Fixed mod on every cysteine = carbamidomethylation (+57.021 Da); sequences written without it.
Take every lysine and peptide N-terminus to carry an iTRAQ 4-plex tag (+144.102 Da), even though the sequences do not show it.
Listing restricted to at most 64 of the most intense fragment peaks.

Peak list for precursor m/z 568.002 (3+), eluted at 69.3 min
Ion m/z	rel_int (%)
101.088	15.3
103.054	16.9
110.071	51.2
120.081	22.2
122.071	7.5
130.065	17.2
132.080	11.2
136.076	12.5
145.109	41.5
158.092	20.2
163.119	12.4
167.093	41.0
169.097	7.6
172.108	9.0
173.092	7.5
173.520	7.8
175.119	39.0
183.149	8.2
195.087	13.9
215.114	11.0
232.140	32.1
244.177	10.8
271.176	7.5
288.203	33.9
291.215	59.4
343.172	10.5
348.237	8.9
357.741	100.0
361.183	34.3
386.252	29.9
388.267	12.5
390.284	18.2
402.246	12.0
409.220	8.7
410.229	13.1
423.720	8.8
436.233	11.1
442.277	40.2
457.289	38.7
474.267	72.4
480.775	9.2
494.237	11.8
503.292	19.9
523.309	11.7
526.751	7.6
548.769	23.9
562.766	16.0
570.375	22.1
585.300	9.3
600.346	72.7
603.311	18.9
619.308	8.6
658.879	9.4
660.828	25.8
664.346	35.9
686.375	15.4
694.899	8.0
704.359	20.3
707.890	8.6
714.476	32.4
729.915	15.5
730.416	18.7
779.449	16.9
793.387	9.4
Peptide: VAAALTAMDKPLGR (confidence 99%)
Modified residues: only the fixed ones
Calculated mass: 1700.9851 Da
Organism: Homo sapiens
Order not fixed by the main ion series: T6-A7, M8-D9, P11-L12
Peak assignments:
m/z 175.119: y1
m/z 232.140: y2
m/z 442.277: y4
m/z 714.476: y5
m/z 357.741: y5++
m/z 480.775: y7++
m/z 658.879: y11++
m/z 729.915: y13++
m/z 244.177: b1
m/z 386.252: b3
m/z 457.289: b4
m/z 570.375: b5
m/z 158.092: y1-NH3
m/z 215.114: y2-NH3
m/z 145.109: cleaved tag
m/z 730.416: y13++ M+1

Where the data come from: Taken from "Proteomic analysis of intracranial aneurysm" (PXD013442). The sample analysed here came from Homo sapiens. Experimental condition: material: brain vessel tissue; groups in itraq mix: control and three intracranial aneurysm subgroups (pooled). The peptides result from digestion with trypsin. Instrument: LTQ Orbitrap; fragmentation: HCD.